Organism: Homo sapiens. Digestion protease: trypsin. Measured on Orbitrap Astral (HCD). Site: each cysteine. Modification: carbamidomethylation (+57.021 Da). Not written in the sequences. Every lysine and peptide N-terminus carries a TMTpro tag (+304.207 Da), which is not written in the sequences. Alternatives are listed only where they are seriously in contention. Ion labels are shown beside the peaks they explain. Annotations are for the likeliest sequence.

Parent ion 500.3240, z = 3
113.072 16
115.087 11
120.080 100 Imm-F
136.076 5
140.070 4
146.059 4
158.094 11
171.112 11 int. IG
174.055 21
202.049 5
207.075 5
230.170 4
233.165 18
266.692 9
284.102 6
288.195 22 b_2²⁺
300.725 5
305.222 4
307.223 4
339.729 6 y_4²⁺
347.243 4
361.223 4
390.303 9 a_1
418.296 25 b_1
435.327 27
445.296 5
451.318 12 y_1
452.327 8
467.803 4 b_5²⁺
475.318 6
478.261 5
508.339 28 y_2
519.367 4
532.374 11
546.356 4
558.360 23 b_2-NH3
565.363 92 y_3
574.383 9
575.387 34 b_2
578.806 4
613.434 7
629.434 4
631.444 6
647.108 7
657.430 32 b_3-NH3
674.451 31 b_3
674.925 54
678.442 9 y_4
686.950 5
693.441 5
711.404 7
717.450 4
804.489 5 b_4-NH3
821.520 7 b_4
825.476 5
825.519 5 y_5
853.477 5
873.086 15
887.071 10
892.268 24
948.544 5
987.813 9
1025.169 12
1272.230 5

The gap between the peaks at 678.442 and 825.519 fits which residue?
Difference 147.077, in line with phenylalanine (F) (residue mass 147.068).

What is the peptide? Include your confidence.
IR[Deamidated]VFIGGK
Match probability: 90%

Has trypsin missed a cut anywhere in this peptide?
Zero missed sites.

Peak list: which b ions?
b1, b2, b3, b4 and b5.

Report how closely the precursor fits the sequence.
Calculation gives m/z 500.3249, hence an error of -1.8 ppm.

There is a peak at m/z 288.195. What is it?
m/z 288.195 = b_2²⁺; the first 2 residues (IR), charge 2+.